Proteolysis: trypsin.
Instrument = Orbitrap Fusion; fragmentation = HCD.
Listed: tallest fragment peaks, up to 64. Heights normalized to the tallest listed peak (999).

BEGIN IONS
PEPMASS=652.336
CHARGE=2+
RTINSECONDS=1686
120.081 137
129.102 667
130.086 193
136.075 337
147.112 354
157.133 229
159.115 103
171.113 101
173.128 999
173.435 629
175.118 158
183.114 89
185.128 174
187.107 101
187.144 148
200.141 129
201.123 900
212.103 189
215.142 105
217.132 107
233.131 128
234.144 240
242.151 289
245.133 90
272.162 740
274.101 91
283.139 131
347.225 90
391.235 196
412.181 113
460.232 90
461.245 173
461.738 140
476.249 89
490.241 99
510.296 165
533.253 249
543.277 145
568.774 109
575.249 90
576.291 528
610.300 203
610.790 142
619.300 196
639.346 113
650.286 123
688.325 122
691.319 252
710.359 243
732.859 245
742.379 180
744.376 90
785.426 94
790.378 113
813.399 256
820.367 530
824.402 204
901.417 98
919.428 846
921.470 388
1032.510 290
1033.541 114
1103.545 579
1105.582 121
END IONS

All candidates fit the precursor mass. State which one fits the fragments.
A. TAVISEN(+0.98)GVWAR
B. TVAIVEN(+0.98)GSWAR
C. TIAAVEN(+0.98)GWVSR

B, i.e. TVAIVEN(+0.98)GSWAR. How many b and y ions match? 4 for A, 9 for B and 2 for C.

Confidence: 0.99
Peaks accounted for:
157.13 int(AI-CO)
171.11 int(VA)
173.13 a2
175.12 y1
183.11 b2-H2O
185.13 int(AI)
201.12 b2
272.16 b3
543.28 y10-H2O++
576.29 y5
691.32 y6
710.36 b7-H2O
820.37 y7
901.42 y8-H2O
919.43 y8
1032.51 y9
1103.55 y10